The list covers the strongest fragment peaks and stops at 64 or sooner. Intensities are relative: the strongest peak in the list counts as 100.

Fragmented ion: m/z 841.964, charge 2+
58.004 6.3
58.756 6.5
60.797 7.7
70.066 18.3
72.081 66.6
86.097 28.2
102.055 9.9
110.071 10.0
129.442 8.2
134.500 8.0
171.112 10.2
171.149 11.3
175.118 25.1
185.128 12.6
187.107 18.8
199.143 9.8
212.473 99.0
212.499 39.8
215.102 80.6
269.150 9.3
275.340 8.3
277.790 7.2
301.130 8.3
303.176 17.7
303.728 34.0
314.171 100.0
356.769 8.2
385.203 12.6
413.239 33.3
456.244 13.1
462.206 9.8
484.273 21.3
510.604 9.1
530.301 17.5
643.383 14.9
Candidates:
#1 DVVVAAQNSGVLNIQR | 0.99
Share of listed intensity explained: 57% | Bond coverage: 8 of 15 | Order taken from the database: D1-V2, A6-V11, N13-I14
Marked peaks:
y1: 175.118
y2: 303.176
y4: 530.301
y5: 643.383
b2: 215.102
b3: 314.171
b4: 413.239
b5: 484.273
a2: 187.107
int. VA: 171.112
int. VV-28: 171.149
int. VV: 199.143
V immonium: 72.081
L/I immonium: 86.097

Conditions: The sample originates from Fructobacillus tropaeoli. Experimental condition: strain: CRL 2034; material: cell-free extract; medium: MRSf; time: 24 h growth; extract: size-exclusion chromatography selenium peak fraction, trypsin digest. Digested with trypsin. The instrument was Q Exactive HF, and the fragmentation method was HCD.